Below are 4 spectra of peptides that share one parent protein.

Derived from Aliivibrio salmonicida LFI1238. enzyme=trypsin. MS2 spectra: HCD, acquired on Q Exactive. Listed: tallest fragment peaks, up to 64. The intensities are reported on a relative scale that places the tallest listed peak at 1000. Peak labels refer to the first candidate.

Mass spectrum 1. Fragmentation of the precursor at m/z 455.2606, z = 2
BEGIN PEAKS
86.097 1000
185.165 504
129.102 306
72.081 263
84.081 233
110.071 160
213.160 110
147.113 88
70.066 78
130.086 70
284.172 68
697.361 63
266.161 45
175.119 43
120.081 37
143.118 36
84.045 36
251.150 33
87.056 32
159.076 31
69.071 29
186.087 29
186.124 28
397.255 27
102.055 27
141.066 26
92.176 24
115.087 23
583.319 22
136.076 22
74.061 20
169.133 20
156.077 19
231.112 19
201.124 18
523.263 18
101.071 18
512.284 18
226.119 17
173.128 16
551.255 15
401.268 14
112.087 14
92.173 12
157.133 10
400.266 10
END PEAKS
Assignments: 147.113: y1, 284.172: y2, 397.255: y3, 512.284: y4, 583.319: y5, 697.361: y6, 213.160: b2, 129.102: y1-H2O, 130.086: y1-NH3, 266.161: y2-H2O, 185.165: a2, 186.087: internal NA, 251.150: internal LH, 72.081: V immonium, 84.081: K-NH3 immonium, 86.097: L/I immonium, 87.056: N immonium, 110.071: H immonium
Proposed peptide: IVNADLHK, probability 99%

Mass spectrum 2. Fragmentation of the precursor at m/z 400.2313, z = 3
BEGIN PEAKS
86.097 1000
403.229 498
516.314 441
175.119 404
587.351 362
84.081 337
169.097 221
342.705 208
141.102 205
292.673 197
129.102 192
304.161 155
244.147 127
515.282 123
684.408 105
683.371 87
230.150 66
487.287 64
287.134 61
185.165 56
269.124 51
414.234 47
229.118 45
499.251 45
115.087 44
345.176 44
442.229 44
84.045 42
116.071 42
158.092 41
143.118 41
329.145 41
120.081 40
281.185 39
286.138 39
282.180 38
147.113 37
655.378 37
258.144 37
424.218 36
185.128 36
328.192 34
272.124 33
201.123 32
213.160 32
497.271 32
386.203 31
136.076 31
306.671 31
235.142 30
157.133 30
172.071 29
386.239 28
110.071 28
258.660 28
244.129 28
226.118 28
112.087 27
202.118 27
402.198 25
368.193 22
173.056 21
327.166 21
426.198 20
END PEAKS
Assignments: 175.119: y1, 304.161: y2, 403.229: y3, 202.118: y3++, 516.314: y4, 258.660: y4++, 587.351: y5, 684.408: y6, 342.705: y6++, 230.150: b2, 345.176: b3, 402.198: b4, 515.282: b5, 258.144: b5++, 306.671: b6++, 683.371: b7, 158.092: y1-NH3, 287.134: y2-NH3, 386.203: y3-NH3, 327.166: b3-H2O, 497.271: b5-H2O, 487.287: a5, 655.378: a7, 141.102: internal PA-CO, 157.133: internal AI-CO, 169.097: internal PA, 173.056: internal DG, 185.128: internal AI, 185.165: internal IV-CO, 201.123: internal VE-CO, 213.160: internal IV, 229.118: internal VE, 244.129: internal KD, 282.180: internal IPA, 286.138: internal DGI, 414.234: internal KDGI, 84.045: E-H2O immonium, 84.081: K-NH3 immonium, 86.097: L/I immonium, 112.087: R-NH3 immonium
Proposed peptide: TKDGIPAIVER, probability 99%

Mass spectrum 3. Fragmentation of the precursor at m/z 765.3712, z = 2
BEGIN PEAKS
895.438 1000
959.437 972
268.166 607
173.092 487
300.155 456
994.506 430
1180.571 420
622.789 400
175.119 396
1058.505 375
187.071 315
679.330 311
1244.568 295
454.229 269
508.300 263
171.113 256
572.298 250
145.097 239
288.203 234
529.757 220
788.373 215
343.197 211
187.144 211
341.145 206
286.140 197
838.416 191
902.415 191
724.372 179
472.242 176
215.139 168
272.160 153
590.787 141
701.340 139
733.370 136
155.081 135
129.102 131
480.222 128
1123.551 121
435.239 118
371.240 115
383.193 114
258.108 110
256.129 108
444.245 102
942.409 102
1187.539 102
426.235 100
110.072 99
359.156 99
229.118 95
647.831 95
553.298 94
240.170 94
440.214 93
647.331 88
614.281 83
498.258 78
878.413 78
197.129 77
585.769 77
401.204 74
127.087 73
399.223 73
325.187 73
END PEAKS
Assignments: 175.119: y1, 288.203: y2, 435.239: y3, 572.298: y4, 701.340: y5, 788.373: y6, 902.415: y7, 959.437: y8, 480.222: y8++, 1058.505: y9, 529.757: y9++, 1187.539: y10, 1244.568: y11, 622.789: y11++, 679.330: y12++, 173.092: b2, 343.197: b4, 472.242: b5, 371.240: y3-CH4SO, 508.300: y4-CH4SO, 724.372: y6-CH4SO, 838.416: y7-CH4SO, 895.438: y8-CH4SO, 942.409: y8-NH3, 994.506: y9-CH4SO, 1123.551: y10-CH4SO, 585.769: y10-NH3++, 1180.571: y11-CH4SO, 590.787: y11-CH4SO++, 614.281: y11-NH3++, 647.331: y12-CH4SO++, 155.081: b2-H2O, 268.166: b3-H2O, 325.187: b4-H2O, 454.229: b5-H2O, 553.298: b6-H2O, 145.097: a2, 444.245: a5, 733.370: precursor-CH4SO++, 171.113: internal IG, 187.071: internal GE, 187.144: internal TI-CO, 197.129: internal TI-H2O, 215.139: internal TI, 229.118: internal EV, 272.160: internal TIG, 286.140: internal GEV, 300.155: internal IGE, 399.223: internal IGEV, 401.204: internal TIGE, 110.072: H immonium, 647.831: y12-CH4SO++ M+1
Proposed peptide: ATIGEVGNSEHM[Oxidation]LR, probability 99%

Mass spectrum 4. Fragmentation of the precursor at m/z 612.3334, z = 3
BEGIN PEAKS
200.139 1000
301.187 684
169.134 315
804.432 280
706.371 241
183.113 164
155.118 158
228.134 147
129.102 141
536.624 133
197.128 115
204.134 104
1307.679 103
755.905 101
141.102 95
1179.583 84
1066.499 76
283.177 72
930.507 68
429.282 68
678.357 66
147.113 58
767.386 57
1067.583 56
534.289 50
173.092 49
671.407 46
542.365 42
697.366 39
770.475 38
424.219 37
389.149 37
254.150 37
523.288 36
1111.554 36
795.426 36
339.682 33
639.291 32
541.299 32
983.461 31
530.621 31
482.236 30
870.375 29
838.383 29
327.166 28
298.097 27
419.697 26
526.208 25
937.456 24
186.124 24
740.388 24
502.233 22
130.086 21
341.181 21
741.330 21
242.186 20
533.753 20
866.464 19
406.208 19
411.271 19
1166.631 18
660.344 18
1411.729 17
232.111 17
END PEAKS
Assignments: 147.113: y1, 204.134: y2, 301.187: y3, 429.282: y4, 542.365: y5, 671.407: y6, 770.475: y7, 930.507: y8, 534.289: y9++, 1166.631: y10, 1411.729: y13, 706.371: y13++, 755.905: y14++, 804.432: y15++, 536.624: y15+++, 228.134: b2, 129.102: y1-H2O, 130.086: y1-NH3, 186.124: y2-H2O, 283.177: y3-H2O, 411.271: y4-H2O, 697.366: y13-H2O++, 795.426: y15-H2O++, 200.139: a2, 169.134: internal PV-CO, 197.128: internal PV, 242.186: internal LK, 254.150: internal PVG, 298.097: internal HC[Carbamidomethyl], 341.181: internal PVGS, 389.149: internal C[Carbamidomethyl]VE, 502.233: internal C[Carbamidomethyl]VEL, 526.208: internal HC[Carbamidomethyl]VE, 541.299: internal PVGSTV
Proposed peptide: NIPVGSTVHC[Carbamidomethyl]VELKPGK, probability 99%

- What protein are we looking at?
  Large ribosomal subunit protein uL2 (rplB, B6EPS8).

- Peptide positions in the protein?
  IVNADLHK (19-26), TKDGIPAIVER (70-80), NIPVGSTVHCVELKPGK (134-150), ATIGEVGNSEHMLR (190-203).

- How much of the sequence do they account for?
  They cover 18% of the protein, 50 of its 274 residues.